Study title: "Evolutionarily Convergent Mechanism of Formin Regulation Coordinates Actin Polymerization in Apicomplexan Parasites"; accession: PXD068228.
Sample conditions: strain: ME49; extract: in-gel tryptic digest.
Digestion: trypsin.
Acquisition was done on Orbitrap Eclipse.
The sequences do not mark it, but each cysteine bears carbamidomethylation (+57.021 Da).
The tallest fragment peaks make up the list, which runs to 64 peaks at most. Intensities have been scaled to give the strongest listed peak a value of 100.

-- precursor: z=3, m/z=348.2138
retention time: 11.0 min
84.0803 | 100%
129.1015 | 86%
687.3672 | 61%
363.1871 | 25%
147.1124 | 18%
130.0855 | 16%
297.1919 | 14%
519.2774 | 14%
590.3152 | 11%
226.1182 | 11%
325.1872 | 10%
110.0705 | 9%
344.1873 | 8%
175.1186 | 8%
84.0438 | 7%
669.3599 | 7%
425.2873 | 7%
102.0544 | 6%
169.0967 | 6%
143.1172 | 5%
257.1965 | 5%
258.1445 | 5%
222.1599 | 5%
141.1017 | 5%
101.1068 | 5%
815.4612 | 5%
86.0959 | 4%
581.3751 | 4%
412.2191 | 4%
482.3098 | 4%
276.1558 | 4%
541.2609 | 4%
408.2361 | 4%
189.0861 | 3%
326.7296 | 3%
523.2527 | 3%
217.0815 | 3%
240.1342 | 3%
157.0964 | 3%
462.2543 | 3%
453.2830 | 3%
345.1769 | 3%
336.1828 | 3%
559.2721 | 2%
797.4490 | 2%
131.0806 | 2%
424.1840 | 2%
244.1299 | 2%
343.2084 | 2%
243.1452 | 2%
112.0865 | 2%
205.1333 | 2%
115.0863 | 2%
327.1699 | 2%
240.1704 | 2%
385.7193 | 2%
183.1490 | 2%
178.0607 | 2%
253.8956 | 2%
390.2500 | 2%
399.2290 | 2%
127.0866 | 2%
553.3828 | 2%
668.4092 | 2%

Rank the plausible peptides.
VKKPAGVSEK
Conf.: confident, 99%
Other contenders: -

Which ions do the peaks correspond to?
84.04: imm(E-H2O) | 84.08: imm(K-NH3) | 101.11: imm(K) | 102.05: imm(E) | 129.10: y(1)-H2O | 130.09: y(1)-NH3 | 147.11: y(1) | 226.12: int(PAG) | 244.13: int(GVS) | 258.14: y(2)-H2O | 276.16: y(2) | 297.19: int(KPA) | 325.19: int(PAGV) | 344.19: y(7)++ | 345.18: y(3)-H2O | 363.19: y(3) | 399.23: y(8)-H2O++ | 408.24: y(8)++ | 412.22: int(PAGVS) | 425.29: int(KKPA) | 462.25: y(4) | 519.28: y(5) | 541.26: int(PAGVSE) | 553.38: a(6) | 581.38: b(6) | 590.32: y(6) | 669.36: y(7)-H2O | 687.37: y(7) | 797.45: y(8)-H2O | 815.46: y(8)

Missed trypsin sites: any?
Cleavage was missed after K2, for a total of 1.

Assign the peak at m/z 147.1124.
The peak at m/z 147.1124 is y(1): the last residue (K), charge 1+.

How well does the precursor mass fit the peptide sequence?
Calculated m/z: 348.2134; error: +1.3 ppm.